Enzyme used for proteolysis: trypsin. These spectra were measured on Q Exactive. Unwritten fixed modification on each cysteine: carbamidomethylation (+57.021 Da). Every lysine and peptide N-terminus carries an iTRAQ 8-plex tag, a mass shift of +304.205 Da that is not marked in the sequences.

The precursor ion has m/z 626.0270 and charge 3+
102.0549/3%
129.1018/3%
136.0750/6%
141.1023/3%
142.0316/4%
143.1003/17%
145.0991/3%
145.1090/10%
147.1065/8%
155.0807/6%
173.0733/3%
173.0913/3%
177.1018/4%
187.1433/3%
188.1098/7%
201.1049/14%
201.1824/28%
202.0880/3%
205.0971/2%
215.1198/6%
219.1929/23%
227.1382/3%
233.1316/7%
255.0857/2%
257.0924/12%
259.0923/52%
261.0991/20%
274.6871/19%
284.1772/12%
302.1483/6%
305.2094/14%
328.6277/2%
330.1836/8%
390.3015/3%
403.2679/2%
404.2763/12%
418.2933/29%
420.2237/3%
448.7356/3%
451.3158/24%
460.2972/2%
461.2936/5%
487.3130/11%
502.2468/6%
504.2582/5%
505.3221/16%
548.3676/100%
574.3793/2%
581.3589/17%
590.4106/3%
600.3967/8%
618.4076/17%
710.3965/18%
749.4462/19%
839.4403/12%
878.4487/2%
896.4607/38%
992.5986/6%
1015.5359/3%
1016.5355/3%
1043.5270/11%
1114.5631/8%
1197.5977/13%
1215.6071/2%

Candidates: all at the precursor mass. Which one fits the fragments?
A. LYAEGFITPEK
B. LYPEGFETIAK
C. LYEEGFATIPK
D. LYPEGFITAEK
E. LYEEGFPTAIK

LYEEGFATIPK, listed as C. b and y ion matches: 3 for A, 3 for B, 11 for C, 3 for D and 7 for E.

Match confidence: 0.99
Fragment ions: 548.37 is y2+ | 259.09 is internal-EE | 896.46 is b5+ | 418.29 is b1+ | 451.32 is y1+ | 274.69 is y2++ | 710.40 is b3+ | 581.36 is b2+ | 305.21 is cleaved tag | 1197.60 is b8-H2O+ | 839.44 is b4+ | 1043.53 is b6+ | 1114.56 is b7+ | 136.08 is imm(Y) | 155.08 is internal-AT-H2O | 177.10 is internal-GF-CO | 1016.54 is a6+ M+1 | 1015.54 is a6+ | 390.30 is a1+ | 102.05 is imm(E) | 173.09 is internal-AT | 1215.61 is b8+ | 878.45 is b5-H2O+ | 205.10 is internal-GF